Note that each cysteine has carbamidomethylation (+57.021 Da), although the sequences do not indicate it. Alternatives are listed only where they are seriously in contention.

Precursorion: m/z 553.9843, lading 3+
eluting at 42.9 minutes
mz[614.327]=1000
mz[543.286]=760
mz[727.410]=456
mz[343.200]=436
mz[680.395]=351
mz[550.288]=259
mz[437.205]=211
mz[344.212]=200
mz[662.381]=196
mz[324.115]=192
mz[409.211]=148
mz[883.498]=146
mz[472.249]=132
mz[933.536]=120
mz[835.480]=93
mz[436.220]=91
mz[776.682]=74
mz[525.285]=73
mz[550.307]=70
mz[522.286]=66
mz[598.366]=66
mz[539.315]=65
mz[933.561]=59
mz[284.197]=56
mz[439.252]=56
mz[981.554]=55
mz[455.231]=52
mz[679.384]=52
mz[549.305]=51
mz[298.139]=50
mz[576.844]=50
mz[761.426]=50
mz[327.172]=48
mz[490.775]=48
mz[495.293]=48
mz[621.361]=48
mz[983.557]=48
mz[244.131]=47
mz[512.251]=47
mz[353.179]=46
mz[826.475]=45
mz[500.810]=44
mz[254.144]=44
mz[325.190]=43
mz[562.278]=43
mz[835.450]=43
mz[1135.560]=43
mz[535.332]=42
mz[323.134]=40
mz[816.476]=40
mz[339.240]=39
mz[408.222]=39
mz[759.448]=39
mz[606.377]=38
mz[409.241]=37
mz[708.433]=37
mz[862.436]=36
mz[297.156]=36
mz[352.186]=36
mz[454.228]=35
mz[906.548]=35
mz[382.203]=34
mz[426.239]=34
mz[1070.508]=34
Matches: {"QPDLLIPGVIAAEPAR": "99%"}
Chemical formula: C75H126N20O22
Monoisotopic mass: 1658.9356 Da
Mass error: -2.7 ppm
Bond coverage: 8 of 15
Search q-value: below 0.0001
From protein: Nicotinate-nucleotide--dimethylbenzimidazole phosphoribosyltransferase (CCNA_01367, A0A0H3C745)
Location: 137-152
Stretches of unproven order: Q1-L4, E13-R16
Assignments:
284.197	int VIA
298.139	int AEP
323.134	b(3)-H2O+
324.115	b(3)-NH3+
436.220	b(4)-H2O+
437.205	b(4)-NH3+
439.252	int PDLL
454.228	b(4)+
472.249	y(4)+
490.775	y(10)++
543.286	y(5)+
549.305	b(5)-H2O+
550.288	b(5)-NH3+
614.327	y(6)+
662.381	b(6)-H2O+
680.395	b(6)+
727.410	y(7)+
826.475	y(8)+
883.498	y(9)+
933.536	b(9)+

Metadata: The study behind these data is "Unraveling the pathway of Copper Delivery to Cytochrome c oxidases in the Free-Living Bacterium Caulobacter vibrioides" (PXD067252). Organism(s): Caulobacter vibrioides NA1000. Recorded for this sample: strain: NA1000; material: whole cells. For digestion, trypsin was used. Spectra from timsTOF Pro.